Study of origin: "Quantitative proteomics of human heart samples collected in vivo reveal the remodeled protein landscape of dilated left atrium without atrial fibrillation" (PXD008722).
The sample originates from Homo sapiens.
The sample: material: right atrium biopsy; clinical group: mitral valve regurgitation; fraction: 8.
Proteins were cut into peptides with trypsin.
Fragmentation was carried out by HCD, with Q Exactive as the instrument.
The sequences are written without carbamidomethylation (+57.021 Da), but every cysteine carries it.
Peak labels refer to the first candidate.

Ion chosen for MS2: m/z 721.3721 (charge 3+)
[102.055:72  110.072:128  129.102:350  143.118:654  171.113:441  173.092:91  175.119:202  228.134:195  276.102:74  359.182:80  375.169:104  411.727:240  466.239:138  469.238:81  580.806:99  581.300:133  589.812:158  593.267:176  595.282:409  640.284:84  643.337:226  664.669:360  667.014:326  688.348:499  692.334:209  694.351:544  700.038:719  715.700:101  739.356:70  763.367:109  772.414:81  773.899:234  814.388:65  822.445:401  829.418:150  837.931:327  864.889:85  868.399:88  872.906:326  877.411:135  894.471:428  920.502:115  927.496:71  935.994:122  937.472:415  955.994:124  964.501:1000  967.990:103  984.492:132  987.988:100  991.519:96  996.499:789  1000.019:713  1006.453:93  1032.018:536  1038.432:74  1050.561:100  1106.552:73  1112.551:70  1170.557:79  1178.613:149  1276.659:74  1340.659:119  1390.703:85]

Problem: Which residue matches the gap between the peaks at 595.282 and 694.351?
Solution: Here the gap is 99.069, a match for valine (V) with its residue mass of 99.068.

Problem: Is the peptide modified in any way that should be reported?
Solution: Yes. Modification list: oxidation on M4.

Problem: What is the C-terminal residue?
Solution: Residue: arginine (R).

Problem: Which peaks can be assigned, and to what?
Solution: 175.119 = y1, 466.239 = y3, 595.282 = y4, 694.351 = y5, 822.445 = y6, 411.727 = y6 2+, 937.472 = y7, 469.238 = y7 2+, 1050.561 = y8, 1178.613 = y9, 589.812 = y9 2+, 1390.703 = y11, 773.899 = y12 2+, 837.931 = y13 2+, 894.471 = y14 2+, 967.990 = y15 2+, 996.499 = y16 2+, 664.669 = y16 3+, 1032.018 = y17 2+, 688.348 = y17 3+, 171.113 = b2, 228.134 = b3, 375.169 = b4, 772.414 = b7, 984.492 = b9, 1112.551 = b10, 1340.659 = b12, 580.806 = y9-H2O 2+, 581.300 = y9-NH3 2+, 829.418 = y13-NH3 2+, 935.994 = y15-CH4SO 2+, 964.501 = y16-CH4SO 2+, 987.988 = y16-NH3 2+, 1000.019 = y17-CH4SO 2+, 1276.659 = b12-CH4SO, 143.118 = a2, 700.038 = precursor-CH4SO 3+, 715.700 = precursor-NH3 3+, 276.102 = int. AGM[Oxidation], 102.055 = E immonium

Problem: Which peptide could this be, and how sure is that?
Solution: VAGM[Oxidation]LQRPDQLDKVEQYR
Match confidence: confident